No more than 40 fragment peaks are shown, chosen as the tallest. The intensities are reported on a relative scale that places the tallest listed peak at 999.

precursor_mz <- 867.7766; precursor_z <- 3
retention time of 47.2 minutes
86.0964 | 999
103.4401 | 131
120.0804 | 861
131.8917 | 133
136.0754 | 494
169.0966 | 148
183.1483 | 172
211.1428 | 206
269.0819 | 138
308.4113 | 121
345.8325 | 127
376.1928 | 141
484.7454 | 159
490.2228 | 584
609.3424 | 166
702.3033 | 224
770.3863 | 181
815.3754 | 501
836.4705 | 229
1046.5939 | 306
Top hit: [+144.1021]-TEDPDLPAFYFDPLINPISHR
Est. probability: 90%
Calculated monoisotopic mass: 2600.3033 Da; Mass error: +1.8 ppm; Precursor neutral mass: 2600.308 Da; Residues the ladder does not order: T1-D3, P4-D5, P7-D12, P13-L14, I15-N16, P17-R21
Ion assignments: 86.0964 imm L/I | 120.0804 imm F | 136.0754 imm Y | 169.0966 internal-PA | 183.1483 internal-LP-CO | 211.1428 internal-LP | 490.2228 b(3)+ | 609.3424 y(5)+ | 702.3033 b(5)+ | 815.3754 b(6)+ | 836.4705 y(7)+ | 1046.5939 y(9)+

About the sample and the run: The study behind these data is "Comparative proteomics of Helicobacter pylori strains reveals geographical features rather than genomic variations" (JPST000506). Proteolytic enzyme: trypsin.